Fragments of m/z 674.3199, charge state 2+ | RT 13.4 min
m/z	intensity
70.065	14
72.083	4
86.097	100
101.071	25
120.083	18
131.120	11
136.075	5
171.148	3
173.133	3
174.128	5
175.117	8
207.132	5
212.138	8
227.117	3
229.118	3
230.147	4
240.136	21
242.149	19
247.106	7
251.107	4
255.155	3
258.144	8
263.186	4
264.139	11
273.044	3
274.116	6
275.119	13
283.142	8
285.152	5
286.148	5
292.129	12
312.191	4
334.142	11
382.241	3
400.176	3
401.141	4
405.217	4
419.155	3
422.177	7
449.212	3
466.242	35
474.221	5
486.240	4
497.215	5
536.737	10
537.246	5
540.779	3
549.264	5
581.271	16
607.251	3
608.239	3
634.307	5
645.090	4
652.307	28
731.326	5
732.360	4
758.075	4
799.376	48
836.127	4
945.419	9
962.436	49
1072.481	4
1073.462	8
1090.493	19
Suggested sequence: GSIQYFADYQR
Confidence: 99%
Other candidates: none
PTMs: none
Theoretical neutral mass: 1346.6255 Da
Precursor mass error: -0.2 ppm
Share of listed intensity explained: 71%
Bond coverage: 7 of 10
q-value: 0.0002
Source protein: 4-aminobutyrate aminotransferase, mitochondrial isoform X2 (412177, A0A7M7R9N0)
Species: Apis mellifera
Peptide ends: one end was not made by the enzyme
Marked peaks: y1 at 175.117, y3 at 466.242, y4 at 581.271, y5 at 652.307, y6 at 799.376, y7 at 962.436, y8 at 1090.493, b3 at 258.144, b5 at 549.264, y2-NH3 at 286.148, y3-NH3 at 449.212, y5-H2O at 634.307, y7-NH3 at 945.419, y8-H2O at 1072.481, y8-NH3 at 1073.462, y8-H2O 2+ at 536.737, y8-NH3 2+ at 537.246, b3-H2O at 240.136, a3 at 230.147, int. IQ at 242.149, int. QY at 292.129, int. FAD at 334.142, int. IQY at 405.217, imm(L/I) at 86.097, imm(Q) at 101.071, imm(F) at 120.083, imm(Y) at 136.075

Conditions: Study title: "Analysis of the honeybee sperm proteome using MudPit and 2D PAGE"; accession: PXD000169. Species: Apis mellifera. Semen from mature males pooled, sperm pelleted by repeated centrifugation in Hayes solution; trypsin digestion; MudPIT: strong cation exchange then C18 reverse-phase HPLC on Agilent QTOF; 2D PAGE spots on C18 with Agilent ion trap. The sample: material: sperm; time: adult male, 2-3 weeks after emergence; method: MudPIT, strong cation exchange then C18, Agilent QTOF. enzyme=trypsin.